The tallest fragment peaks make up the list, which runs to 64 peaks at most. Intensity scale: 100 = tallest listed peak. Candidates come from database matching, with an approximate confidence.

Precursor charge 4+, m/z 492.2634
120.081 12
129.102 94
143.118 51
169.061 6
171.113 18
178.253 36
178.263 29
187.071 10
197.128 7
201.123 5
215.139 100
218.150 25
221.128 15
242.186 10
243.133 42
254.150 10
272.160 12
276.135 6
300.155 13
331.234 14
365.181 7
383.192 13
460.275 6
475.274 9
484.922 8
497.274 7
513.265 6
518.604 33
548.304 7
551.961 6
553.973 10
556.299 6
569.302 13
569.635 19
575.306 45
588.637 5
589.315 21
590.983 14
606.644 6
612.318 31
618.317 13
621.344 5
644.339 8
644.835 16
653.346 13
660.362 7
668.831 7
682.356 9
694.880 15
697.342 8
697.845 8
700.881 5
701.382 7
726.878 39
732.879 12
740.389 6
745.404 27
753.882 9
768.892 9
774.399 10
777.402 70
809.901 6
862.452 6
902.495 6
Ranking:
1. LEGLTFQM(ox)KKNAEELKA [99%]
Mods: oxidation on M8 | Cleavages seen: 13 of 16 | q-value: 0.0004 | Protein: Apolipoprotein A-IV (APOA4, P06727) | Position in protein: 238-254 | Order taken from the database: Q7-K9, K16-A17
Peak assignments:
ion	m/z
Imm-F	120.081
GL-CO internal	143.118
EG-H2O internal	169.061
GL internal	171.113
EG internal	187.071
y2-NH3	201.123
a2	215.139
y2	218.150
LK internal	242.186
b2	243.133
a3	272.160
FQ internal	276.135
b3	300.155
y3	331.234
y4	460.275
y12(3+)	484.922
y13(3+)	518.604
y14(3+)	556.299
y15(3+)	575.306
y5	589.315
y16(3+)	618.317
y11-CH4SO(2+)	621.344
y11-H2O(2+)	644.339
b11-H2O(2+)	644.835
y11(2+)	653.346
y6	660.362
y12-CH4SO(2+)	694.880
y12(2+)	726.878
y13-CH4SO(2+)	745.404
b13(2+)	753.882
y13-NH3(2+)	768.892
y7	774.399
y13(2+)	777.402
y15(2+)	862.452
y8	902.495

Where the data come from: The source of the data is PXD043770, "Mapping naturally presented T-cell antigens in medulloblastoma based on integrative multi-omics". Species sampled: Homo sapiens. Recorded for this sample: material: brain tumor tissue; clinical group: medulloblastoma; extract: HLA class II immunoprecipitation (Tü39 and L243). Enzyme: none (no digestion step). Precursors were fragmented using HCD; instrument: Orbitrap Fusion Lumos.